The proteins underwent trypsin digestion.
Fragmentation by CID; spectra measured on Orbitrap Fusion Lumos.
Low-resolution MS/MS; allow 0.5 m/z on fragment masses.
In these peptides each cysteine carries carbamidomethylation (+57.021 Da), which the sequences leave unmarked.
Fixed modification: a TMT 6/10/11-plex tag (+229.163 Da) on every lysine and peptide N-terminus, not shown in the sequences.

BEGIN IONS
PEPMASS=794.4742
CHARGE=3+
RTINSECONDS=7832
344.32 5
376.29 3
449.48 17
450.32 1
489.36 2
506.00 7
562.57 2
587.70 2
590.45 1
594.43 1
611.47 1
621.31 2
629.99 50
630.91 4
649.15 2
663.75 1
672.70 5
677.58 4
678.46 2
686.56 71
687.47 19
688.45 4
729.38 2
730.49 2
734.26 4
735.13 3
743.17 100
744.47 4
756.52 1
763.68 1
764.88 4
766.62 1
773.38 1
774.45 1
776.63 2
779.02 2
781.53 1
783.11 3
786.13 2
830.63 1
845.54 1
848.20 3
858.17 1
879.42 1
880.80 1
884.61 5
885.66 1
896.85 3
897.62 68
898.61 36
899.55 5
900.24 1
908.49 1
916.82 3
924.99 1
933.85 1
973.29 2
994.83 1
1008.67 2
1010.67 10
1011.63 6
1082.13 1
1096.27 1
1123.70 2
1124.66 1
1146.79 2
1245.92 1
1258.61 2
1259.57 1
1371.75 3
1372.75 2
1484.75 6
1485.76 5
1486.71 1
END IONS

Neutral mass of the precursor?
Multiplying (m/z − 1.00728) by 3 gives a neutral mass of 2380.401 Da.

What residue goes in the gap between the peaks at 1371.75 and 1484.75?
The step is 113.00; leucine or isoleucine (L/I) has residue mass 113.08 and matches it.

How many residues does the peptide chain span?
The peptide is 18 residues long.

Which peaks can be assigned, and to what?
376.29 y1 | 687.47 y4 | 344.32 y4++ | 897.62 y6 | 449.48 y6++ | 1010.67 y7 | 506.00 y7++ | 1123.70 y8 | 729.38 b5 | 1258.61 b10 | 629.99 b10++ | 1371.75 b11 | 686.56 b11++ | 1484.75 b12 | 743.17 b12++ | 848.20 b14++ | 677.58 b11-H2O++ | 688.45 y4 iso1 | 898.61 y6 iso1 | 1011.63 y7 iso1 | 1124.66 y8 iso1 | 1259.57 b10 iso1 | 1372.75 b11 iso1 | 1485.76 b12 iso1

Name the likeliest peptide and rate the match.
1. ALESVTNENAIIPLPTIK [0.99]